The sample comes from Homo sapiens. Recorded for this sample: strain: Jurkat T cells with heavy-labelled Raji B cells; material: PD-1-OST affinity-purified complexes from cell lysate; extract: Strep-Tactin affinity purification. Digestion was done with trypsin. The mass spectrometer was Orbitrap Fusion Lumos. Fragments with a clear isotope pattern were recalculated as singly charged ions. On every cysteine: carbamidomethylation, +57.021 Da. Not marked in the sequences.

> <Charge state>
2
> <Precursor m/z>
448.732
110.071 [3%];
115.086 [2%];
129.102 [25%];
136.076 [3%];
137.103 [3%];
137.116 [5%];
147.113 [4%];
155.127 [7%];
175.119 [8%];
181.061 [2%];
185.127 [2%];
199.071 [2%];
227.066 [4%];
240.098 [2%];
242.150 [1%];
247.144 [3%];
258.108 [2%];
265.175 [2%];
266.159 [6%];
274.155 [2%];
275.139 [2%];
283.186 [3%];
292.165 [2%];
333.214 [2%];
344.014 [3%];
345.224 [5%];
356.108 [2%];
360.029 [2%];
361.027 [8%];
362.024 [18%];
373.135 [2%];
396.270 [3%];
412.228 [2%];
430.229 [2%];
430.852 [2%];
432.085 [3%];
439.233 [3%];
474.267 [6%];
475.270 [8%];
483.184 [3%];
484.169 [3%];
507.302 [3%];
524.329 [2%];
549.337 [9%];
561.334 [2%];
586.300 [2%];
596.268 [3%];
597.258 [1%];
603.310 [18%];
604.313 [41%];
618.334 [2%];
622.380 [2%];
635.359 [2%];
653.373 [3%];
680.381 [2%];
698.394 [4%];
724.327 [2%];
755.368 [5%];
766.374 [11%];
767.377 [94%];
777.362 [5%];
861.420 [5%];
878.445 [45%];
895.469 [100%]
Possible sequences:
1. QDEQLQK[+8.0142] | fairly confident, 90%
Modifications: a heavy SILAC label on K7; Molecular formula: C30[13C]6H61N9[15N]2O15; Theoretical neutral mass: 895.4491 Da; Explained intensity: 11%; Bond coverage: 5 of 6; From protein: Clathrin light chain A (CLTA, P09496); Protein positions: 150-156; Taxon: Homo sapiens; Observed mass: 895.449 Da; Order not fixed by the main ion series: Q1-D2
Labelled peaks: 155.127 [y1 +K[+8.0142]], 283.186 [y2 +Q], 396.270 [y3 +L], 524.329 [y4 +Q], 653.373 [y5 +E], 373.135 [b3 +QDE], 137.116 [y1-H2O], 265.175 [y2-H2O], 266.159 [y2-NH3], 507.302 [y4-NH3], 635.359 [y5-H2O], 227.066 [b2-NH3], 356.108 [b3-NH3], 483.184 [b4-H2O], 484.169 [b4-NH3], 596.268 [b5-H2O], 597.258 [b5-NH3], 724.327 [b6-H2O]